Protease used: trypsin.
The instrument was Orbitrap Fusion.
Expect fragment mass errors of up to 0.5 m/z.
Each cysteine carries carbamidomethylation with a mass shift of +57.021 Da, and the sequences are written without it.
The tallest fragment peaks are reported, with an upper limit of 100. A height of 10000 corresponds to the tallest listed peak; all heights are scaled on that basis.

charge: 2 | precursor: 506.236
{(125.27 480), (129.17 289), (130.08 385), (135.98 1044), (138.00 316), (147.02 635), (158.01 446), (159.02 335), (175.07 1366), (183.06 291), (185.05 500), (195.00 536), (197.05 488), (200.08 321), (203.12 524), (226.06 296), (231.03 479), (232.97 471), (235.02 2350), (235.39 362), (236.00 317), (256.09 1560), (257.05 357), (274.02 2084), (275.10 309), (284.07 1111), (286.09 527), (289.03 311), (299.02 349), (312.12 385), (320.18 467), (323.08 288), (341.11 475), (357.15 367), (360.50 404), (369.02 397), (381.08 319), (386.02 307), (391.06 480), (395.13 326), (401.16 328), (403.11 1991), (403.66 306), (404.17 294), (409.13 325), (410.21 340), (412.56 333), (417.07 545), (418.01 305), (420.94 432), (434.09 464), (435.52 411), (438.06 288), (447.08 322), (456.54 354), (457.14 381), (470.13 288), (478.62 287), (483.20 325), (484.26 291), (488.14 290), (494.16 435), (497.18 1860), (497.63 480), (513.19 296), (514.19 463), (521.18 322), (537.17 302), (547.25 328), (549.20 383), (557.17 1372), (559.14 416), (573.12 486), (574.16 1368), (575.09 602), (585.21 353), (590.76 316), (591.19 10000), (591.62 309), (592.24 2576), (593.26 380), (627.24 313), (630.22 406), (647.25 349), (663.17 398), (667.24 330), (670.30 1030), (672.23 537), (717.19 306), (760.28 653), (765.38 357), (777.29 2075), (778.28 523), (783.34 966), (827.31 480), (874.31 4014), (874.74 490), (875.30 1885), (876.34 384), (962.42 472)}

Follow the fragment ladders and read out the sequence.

The uncharged mass of the precursor at m/z 506.236 (2+) is 1010.457 Da.

Stepping through the y ions from the C-terminus, beginning from water plus a proton (19.018):
y1 175.07: +156.05 = R
y(n) 494.16: +319.09 = tentatively R + Y, order unknown
y(n) 591.19: +97.03 = P
y(n) 777.29: +186.10 = W
y(n) 874.31: +97.02 = P
Gap between the last y ion and the whole peptide (MH+): 137.15 = H

These steps get as far as HPWP<319.09>R, leaving the gaps open.

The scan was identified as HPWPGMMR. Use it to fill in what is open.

319.09: GMM, 319.102 by calculation
Peptide mass: 1010.458 Da (calculated).

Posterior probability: 99%
Identified fragments: 591.19 is y5+ | 874.31 is y7+ | 235.02 is b2+ | 777.29 is y6+ | 403.11 is b3-H2O+ | 497.18 is p-H2O++ | 557.17 is b5-H2O+ | 574.16 is y5-NH3+ | 175.07 is y1+ | 760.28 is y6-NH3+ | 778.28 is y6+ M+1 | 158.01 is y1-NH3+ | 494.16 is y4+ | 289.03 is y2-NH3+